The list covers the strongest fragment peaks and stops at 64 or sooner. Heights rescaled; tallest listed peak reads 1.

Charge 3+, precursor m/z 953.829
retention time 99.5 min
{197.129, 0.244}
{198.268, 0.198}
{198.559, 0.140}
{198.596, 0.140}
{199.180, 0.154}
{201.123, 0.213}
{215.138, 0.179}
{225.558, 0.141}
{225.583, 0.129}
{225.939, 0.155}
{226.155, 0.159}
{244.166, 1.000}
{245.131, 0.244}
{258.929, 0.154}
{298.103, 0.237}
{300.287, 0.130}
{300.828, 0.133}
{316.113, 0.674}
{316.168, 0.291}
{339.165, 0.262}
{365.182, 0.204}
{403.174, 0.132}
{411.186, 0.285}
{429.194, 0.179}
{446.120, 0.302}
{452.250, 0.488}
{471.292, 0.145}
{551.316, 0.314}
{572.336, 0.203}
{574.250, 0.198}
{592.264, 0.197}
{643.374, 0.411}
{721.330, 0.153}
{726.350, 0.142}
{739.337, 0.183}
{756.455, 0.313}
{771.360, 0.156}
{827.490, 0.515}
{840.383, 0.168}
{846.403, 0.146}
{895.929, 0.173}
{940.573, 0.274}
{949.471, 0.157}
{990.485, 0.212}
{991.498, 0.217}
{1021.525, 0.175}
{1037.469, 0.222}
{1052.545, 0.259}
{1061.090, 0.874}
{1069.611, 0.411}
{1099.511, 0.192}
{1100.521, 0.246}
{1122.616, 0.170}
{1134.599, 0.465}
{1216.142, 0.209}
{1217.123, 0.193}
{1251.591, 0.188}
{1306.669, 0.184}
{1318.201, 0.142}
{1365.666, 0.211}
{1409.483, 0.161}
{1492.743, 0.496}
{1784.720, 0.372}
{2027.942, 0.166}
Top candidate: EGELYFPEDREVNLVELALATNIPK
Confidence: 0.99
Mods: none | Formula: C129H203N31O42 | Theoretical neutral mass: 2858.4702 Da | Matched intensity: 46% | Backbone bonds with an ion: 13 of 24 | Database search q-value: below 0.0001 | Precursor neutral mass: 2858.465 Da
Fragment ions: y_2-H2O (226.155), y_2 (244.166), b_3-H2O (298.103), b_3 (316.113), b_4-H2O (411.186), b_4 (429.194), y_4 (471.292), y_5 (572.336), b_5-H2O (574.250), b_5 (592.264), y_6 (643.374), b_6-H2O (721.330), b_6 (739.337), y_7 (756.455), y_8 (827.490), b_14^2+ (846.403), b_15^2+ (895.929), y_9 (940.573), y_19^2+ (1061.090), y_10 (1069.611), y_20^2+ (1134.599), y_21^2+ (1216.142)

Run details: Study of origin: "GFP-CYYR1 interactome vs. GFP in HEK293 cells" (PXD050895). Species sampled: Homo sapiens. Sample conditions: strain: HEK293; material: cell lysate; extract: GFP-Trap affinity pull-down. Protein digestion was performed with trypsin. MS/MS on Q Exactive HF-X, fragmentation by HCD.